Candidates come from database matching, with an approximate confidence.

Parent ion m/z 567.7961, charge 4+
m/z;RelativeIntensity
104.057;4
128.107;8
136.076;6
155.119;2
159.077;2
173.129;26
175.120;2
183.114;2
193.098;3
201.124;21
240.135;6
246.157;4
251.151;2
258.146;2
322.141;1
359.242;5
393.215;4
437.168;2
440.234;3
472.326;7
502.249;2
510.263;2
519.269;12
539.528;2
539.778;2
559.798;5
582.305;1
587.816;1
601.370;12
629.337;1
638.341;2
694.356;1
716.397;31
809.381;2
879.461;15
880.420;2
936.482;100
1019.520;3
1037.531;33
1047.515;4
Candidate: IHEEGERIPLTIADFDREK
Est. probability: 90%
Competing matches: none in contention
Elemental formula: C99H158N28O33; Calculated mass: 2267.1546 Da; Bond coverage: 7 of 18
Peaks accounted for: y5 at 694.356, y6 at 809.381, y7 at 880.420, y18^4 at 539.528, b2 at 251.151, b10^2 at 587.816, b11^2 at 638.341, y2-H2O at 258.146, y16-NH3^2 at 936.482, b11-H2O^2 at 629.337, y18^4+i at 539.778

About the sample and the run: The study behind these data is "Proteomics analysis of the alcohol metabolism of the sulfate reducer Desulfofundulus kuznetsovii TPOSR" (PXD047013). The sample comes from Desulfofundulus sp. TPOSR. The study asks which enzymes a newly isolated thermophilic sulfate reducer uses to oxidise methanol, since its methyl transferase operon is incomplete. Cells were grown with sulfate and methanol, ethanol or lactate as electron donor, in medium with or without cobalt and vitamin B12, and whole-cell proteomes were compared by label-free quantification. Sample conditions: strain: TPOSR (DSM 110707); genome: GCF_011393055.1; material: cells; treatment: lactate (20 mM) as electron donor; time: mid-exponential phase. For digestion, trypsin was used. Run on Orbitrap Exploris 480, fragmented with HCD.